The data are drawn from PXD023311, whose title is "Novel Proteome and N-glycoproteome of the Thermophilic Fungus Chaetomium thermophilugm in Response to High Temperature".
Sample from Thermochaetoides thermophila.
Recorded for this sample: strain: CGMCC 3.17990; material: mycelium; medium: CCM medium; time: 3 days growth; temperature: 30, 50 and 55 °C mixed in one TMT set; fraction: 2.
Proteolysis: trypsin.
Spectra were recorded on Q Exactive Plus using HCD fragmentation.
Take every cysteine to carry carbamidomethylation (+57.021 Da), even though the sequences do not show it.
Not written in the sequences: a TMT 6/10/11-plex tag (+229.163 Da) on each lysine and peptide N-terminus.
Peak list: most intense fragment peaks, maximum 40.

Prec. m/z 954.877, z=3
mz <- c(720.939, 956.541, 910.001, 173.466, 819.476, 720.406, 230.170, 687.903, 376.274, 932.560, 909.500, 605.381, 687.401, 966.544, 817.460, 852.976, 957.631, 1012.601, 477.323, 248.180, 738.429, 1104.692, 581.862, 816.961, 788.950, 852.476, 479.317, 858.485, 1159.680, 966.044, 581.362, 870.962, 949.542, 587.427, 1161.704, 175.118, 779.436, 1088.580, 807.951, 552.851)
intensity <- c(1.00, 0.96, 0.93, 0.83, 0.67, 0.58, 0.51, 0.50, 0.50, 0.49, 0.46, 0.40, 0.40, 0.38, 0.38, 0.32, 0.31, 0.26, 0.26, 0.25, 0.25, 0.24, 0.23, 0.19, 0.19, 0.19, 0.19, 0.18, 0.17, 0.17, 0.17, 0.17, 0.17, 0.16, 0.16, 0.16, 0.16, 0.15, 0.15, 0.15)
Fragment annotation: b13++ M+1 (910.001), y5+ (819.476), y4+ (720.406), intact tag (230.170), b8++ M+1 (687.903), y1+ (376.274), y6+ (932.560), b13++ (909.500), y3+ (605.381), b8++ (687.401), b14++ M+1 (966.544), b11++ M+1 (817.460), b12++ M+1 (852.976), b4+ (957.631), y2+ (477.323), b5+ (1104.692), b6++ M+1 (581.862), b11++ (816.961), b12++ (852.476), b4++ (479.317), y8+ (1159.680), b14++ (966.044), b6++ (581.362), y15-H2O++ (870.962), b1+ (587.427), b10-H2O++ (779.436), b11-H2O++ (807.951), b5++ (552.851)
Putative IDs:
1. KIWAFGPDTTGANLLVDQTK [99%]
Modifications: only the fixed ones
Share of listed intensity explained: 67%
Cleavages seen: 14 of 19
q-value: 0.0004
Source protein: Elongation factor 2 (CTHT_0033570, G0S5T7)
Taxon: Chaetomium thermophilum
Observed mass: 2861.609 Da
Order not shown by the fragments: I2-A4, P7-D8, T9-G11